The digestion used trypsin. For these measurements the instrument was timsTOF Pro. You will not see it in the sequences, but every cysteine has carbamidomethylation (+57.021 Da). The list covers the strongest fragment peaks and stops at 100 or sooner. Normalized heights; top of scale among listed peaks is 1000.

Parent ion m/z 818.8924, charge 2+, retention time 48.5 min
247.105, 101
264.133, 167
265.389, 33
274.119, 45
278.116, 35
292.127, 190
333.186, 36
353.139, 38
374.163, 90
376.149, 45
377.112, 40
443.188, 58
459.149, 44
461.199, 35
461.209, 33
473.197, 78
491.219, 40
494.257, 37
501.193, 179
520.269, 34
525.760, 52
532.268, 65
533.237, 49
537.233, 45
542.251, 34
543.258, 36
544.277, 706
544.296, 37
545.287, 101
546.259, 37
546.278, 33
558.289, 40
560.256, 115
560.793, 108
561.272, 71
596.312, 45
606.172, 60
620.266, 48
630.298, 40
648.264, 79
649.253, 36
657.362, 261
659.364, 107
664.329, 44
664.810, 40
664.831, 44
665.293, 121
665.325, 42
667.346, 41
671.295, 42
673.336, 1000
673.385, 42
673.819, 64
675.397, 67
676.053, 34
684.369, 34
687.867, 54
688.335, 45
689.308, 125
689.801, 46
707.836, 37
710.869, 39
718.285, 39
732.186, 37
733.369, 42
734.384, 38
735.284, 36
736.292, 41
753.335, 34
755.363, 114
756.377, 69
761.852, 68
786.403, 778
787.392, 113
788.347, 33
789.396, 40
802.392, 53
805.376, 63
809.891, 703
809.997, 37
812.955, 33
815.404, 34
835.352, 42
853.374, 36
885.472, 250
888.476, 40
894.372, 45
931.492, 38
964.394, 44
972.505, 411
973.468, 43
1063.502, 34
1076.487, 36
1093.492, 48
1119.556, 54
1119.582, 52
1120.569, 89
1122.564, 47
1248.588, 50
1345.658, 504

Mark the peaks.
| m/z | ion |
|---|---|
| 264.133 | a2 |
| 274.119 | b2-H2O |
| 292.127 | b2 |
| 333.186 | y3 |
| 461.199 | internal PEFS |
| 501.193 | b4-NH3 |
| 537.233 | internal YPEF |
| 544.277 | y5 |
| 648.264 | b5-NH3 |
| 657.362 | y6 |
| 664.329 | y12-H2O²⁺ |
| 664.831 | y12-NH3²⁺ |
| 665.293 | b5 |
| 673.336 | y12²⁺ |
| 689.308 | internal PEFSVE |
| 786.403 | y7 |
| 809.891 | p-H2O²⁺ |
| 885.472 | y8 |
| 972.505 | y9 |
| 1076.487 | b9-NH3 |
| 1119.582 | y10 |
| 1345.658 | y12 |

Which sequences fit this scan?
QYPEFSVELPNTGR 99%

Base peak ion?
The peak at m/z 673.336 is assigned to y12²⁺, which represents the last 12 residues (PEFSVELPNTGR), charge 2+.